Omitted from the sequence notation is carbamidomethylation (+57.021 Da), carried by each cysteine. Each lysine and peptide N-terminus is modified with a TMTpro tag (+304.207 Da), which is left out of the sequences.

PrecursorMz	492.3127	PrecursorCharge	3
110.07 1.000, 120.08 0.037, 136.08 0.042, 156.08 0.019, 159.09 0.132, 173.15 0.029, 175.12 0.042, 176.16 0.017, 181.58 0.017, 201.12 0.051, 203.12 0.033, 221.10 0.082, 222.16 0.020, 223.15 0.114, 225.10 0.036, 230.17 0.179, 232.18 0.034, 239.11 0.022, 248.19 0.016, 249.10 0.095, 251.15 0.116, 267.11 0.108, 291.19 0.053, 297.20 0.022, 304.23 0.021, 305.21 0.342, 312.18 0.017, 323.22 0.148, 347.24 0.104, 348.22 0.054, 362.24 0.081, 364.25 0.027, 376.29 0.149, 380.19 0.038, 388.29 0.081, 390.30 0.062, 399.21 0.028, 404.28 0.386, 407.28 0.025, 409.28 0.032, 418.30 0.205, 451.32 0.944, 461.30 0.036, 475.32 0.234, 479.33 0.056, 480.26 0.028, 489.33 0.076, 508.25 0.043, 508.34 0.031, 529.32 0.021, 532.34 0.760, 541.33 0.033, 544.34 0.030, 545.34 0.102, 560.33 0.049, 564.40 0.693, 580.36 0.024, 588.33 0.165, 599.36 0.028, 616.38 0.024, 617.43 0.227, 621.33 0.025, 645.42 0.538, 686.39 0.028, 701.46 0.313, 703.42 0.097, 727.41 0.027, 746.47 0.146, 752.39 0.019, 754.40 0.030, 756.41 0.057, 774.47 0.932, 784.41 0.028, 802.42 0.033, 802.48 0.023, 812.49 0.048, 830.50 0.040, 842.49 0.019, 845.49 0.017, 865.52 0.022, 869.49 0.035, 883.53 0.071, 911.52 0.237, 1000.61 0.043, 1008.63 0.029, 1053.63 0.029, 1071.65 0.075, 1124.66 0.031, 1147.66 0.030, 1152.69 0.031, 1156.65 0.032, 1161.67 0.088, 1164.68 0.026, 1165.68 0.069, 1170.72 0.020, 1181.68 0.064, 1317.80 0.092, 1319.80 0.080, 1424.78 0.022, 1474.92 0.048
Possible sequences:
#1 VAGLEHLK	99%
Chemical formula: C55[13C]14H117N13[15N]4O17 | Error: -0.1 ppm | Backbone bonds with an ion: 7 of 7 | Species: Mus musculus | Measured neutral mass: 1473.916 Da | Residues whose order the peaks leave open: none
Annotation:
110.07,immonium H
223.15,int HL-28
239.11,int EH-28
249.10,int EH-18
251.15,int HL
267.11,int EH
305.21,intact tag
376.29,a1
380.19,int LEH
404.28,b1
451.32,y1
475.32,b2
532.34,b3
564.40,y2
617.43,a4
645.42,b4
701.46,y3
746.47,a5
774.47,b5
812.49,y4-18
830.50,y4
883.53,a6
911.52,b6
1000.61,y6
1053.63,y7-18
1071.65,y7
1474.92,prec

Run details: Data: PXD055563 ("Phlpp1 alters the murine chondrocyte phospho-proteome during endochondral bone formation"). The sample under study is from Mus musculus. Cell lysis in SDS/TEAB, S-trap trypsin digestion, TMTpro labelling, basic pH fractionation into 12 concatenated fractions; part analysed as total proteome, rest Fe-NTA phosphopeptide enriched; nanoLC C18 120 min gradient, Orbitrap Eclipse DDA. Sample details: material: chondrocytes; extract: total protein (unenriched); fraction: 12. The proteins were cleaved with trypsin.